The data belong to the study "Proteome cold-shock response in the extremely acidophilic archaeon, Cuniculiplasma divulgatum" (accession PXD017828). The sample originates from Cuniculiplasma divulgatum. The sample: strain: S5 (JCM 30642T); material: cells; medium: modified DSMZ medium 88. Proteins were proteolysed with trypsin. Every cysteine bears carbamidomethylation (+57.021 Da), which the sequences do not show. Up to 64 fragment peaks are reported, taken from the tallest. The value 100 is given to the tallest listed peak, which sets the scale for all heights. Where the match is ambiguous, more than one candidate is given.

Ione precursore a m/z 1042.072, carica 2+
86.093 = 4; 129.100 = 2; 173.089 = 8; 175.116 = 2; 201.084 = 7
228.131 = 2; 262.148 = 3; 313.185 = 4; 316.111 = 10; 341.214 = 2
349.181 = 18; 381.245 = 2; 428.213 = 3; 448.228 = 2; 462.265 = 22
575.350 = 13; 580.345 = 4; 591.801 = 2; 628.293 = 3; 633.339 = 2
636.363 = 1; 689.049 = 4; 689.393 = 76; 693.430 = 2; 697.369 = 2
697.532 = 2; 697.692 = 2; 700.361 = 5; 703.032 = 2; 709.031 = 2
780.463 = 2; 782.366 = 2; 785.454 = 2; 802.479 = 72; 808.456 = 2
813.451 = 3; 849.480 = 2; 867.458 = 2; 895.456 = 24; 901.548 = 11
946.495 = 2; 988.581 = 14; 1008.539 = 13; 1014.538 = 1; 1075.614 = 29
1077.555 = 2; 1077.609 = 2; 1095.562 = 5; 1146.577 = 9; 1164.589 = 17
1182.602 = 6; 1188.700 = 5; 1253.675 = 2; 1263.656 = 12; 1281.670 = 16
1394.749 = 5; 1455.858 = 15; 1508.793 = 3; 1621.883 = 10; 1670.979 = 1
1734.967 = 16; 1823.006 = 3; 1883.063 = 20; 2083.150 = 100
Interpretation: AEDPSKPGIISSVINLISSR (0.99)
Calculated mass: 2082.1321 Da; Bond coverage: 16 of 19; From protein: Amino acid-binding ACT domain protein (CPM_0303, A0A1N5SS79); Position in protein: 105-124
Annotated peaks:
173.09: a2
175.12: y1
201.08: b2
262.15: y2
313.19: internal PSK
316.11: b3
349.18: y3
428.21: internal DPSK
462.27: y4
575.35: y5
580.35: internal PSKPGI
591.80: b12^2
628.29: b6
689.39: y6
782.37: b8
785.45: y7-NH3
802.48: y7
867.46: a9
895.46: b9
901.55: y8
946.50: b19-NH3^2
988.58: y9
1008.54: b10
1075.61: y10
1077.56: b11-H2O
1095.56: b11
1164.59: b12-H2O
1182.60: b12
1188.70: y11
1253.68: a13
1263.66: b13-H2O
1281.67: b13
1394.75: b14
1455.86: y14
1508.79: b15
1621.88: b16
1670.98: y16
1734.97: b17
1883.06: y18
2083.15: precursor